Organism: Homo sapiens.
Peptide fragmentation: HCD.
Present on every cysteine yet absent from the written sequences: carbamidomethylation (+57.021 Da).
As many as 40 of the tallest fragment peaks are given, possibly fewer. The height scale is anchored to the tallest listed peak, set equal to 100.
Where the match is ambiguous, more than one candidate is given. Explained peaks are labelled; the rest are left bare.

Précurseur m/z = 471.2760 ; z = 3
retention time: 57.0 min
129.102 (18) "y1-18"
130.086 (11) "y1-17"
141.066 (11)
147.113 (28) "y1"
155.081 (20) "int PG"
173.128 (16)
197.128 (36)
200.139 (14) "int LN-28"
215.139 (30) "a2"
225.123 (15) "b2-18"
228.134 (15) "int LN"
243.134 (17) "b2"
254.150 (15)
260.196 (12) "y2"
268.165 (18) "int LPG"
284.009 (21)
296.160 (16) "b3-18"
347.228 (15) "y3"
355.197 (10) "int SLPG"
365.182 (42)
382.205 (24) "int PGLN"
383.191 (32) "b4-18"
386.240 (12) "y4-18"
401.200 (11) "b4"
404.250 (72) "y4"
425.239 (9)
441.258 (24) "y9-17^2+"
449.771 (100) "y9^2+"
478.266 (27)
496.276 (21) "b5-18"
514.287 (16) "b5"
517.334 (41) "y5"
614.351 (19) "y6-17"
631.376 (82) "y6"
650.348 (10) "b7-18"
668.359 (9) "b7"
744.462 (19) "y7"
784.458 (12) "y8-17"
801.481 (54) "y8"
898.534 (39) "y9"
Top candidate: Q[+0.9840]LASLPGLNLGSLK (confidence 0.99)
Chemical formula: C63H110N16O20; Monoisotopic mass: 1410.8082 Da; Source protein: Complexin-3 (CPLX3, Q8WVH0); Residues: 125-138; Precursor neutral mass: 1410.806 Da; Residues the ladder does not order: Q1-L2, A3-S4